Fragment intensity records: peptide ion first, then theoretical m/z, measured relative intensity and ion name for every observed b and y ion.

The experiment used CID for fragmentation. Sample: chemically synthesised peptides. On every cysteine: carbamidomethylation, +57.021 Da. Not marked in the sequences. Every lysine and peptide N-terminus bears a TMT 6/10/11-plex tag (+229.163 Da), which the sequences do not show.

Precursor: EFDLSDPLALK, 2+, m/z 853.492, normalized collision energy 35
359.21 60 b1+
376.28 100 y1+
489.36 90 y2+
506.28 40 b2+
560.40 80 y3+
621.31 430 b3+
673.48 10 y4+
734.39 80 b4+
770.53 999 y5+
821.42 120 b5+
885.56 50 y6+
936.45 899 b6+
972.59 70 y7+
1085.68 240 y8+
1146.59 40 b8+
1200.70 40 y9+
1217.63 60 b9+
1330.71 50 b10+
1347.77 50 y10+

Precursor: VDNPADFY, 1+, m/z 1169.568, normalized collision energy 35
444.18 200 y3+
558.31 150 b3+
612.27 10 y5+
655.36 30 b4+
726.40 80 b5+
841.43 999 b6+
988.49 390 b7+

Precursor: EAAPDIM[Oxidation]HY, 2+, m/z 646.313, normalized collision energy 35
319.14 519 y2+
359.21 50 b1+
430.25 80 b2+
466.18 160 y3+
467.21 20 y8++
501.29 270 b3+
555.78 579 b8++
579.26 390 y4+
598.34 10 b4+
713.37 919 b5+
791.34 100 y6+
826.45 360 b6+
862.38 30 y7+
933.41 40 y8+
973.49 999 b7+

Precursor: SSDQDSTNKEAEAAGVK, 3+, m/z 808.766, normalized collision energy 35
317.20 30 b1+
376.28 210 y1+
404.23 20 b2+
475.34 50 y2+
519.26 490 b3+
532.37 230 y3+
603.40 220 y4+
647.32 40 b4+
674.44 280 y5+
680.91 70 y9++
711.37 110 b9++
737.94 70 y10++
762.35 679 b5+
775.89 500 b10++
788.46 110 y11++
811.41 20 b11++
831.97 999 y12++
849.38 30 b6+
874.52 210 y7+
875.93 370 b12++
889.49 60 y13++
911.45 290 b13++
946.97 330 b14++
950.43 10 b7+
953.52 519 y14++
975.48 230 b15++
1003.56 80 y8+
1011.03 80 y15++
1025.01 210 b16++
1054.55 120 y16++
1064.47 30 b8+

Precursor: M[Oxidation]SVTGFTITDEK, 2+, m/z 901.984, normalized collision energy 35
376.28 230 y1+
377.21 70 b1+
464.24 60 b2+
505.32 999 y2+
563.31 140 b3+
620.35 130 y3+
664.35 90 b4+
713.89 10 y11++
721.38 350 b5+
834.48 170 y5+
868.44 120 b6+
935.52 260 y6+
969.49 70 b7+
1082.58 190 b8+
1139.61 340 y8+
1183.62 40 b9+
1240.66 390 y9+
1298.65 500 b10+
1339.73 90 y10+
1426.76 200 y11+
1427.69 160 b11+

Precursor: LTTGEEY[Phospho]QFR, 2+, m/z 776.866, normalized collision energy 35
322.19 90 y2+
343.25 659 b1+
444.30 390 b2+
450.25 50 y3+
545.35 340 b3+
602.37 210 b4+
605.74 30 y9++
693.28 759 y4+
731.41 799 b5+
822.32 509 y5+
860.46 929 b6+
951.36 50 y6+
1008.38 859 y7+
1103.49 240 b7+
1109.43 699 y8+
1210.48 999 y9+
1231.54 370 b8+
1378.61 440 b9+

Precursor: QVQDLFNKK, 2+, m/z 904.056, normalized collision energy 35
358.23 217 b1+
376.28 380 y1+
457.30 109 b2+
497.83 22 y4++
554.37 391 y5++
585.36 119 b3+
611.88 33 y6++
675.91 206 y7++
700.38 999 b4+
716.42 174 b8++
725.45 239 y8++
733.53 141 y2+
813.47 195 b5+
847.58 315 y3+
960.54 109 b6+
994.64 206 y4+
1074.58 87 b7+
1107.73 782 y5+
1222.76 185 y6+
1350.81 206 y7+
1431.84 174 b8+
1449.88 282 y8+

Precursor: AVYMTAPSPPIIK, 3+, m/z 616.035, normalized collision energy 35
350.25 30 y4++
376.28 100 y1+
398.78 999 y5++
400.28 60 b2+
489.36 50 y2+
490.82 579 y7++
526.34 60 y8++
563.34 20 b3+
576.86 30 y9++
602.44 50 y3+
642.38 10 y10++
694.38 20 b4+
699.50 130 y4+
795.43 50 b5+
796.55 110 y5+
866.46 470 b6+
883.58 30 y6+
980.63 120 y7+
1050.55 210 b8+
1051.67 90 y8+

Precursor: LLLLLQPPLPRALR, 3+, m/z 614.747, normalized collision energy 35
175.12 40 y1+
288.20 10 y2+
306.70 40 y5++
343.25 250 b1+
359.24 50 y3+
363.24 10 y6++
411.77 50 y7++
456.34 360 b2+
460.30 919 y8++
515.34 160 y4+
524.32 120 y9++
569.42 559 b3+
580.87 200 y10++
637.41 300 y11++
682.51 999 b4+
693.95 300 y12++
725.48 20 y6+
742.50 60 b11++
750.49 929 y13++
778.02 310 b12++
795.59 460 b5+
822.53 150 y7+
834.56 440 b13++
919.58 360 y8+
923.65 400 b6+
1047.64 30 y9+
1230.84 10 b9+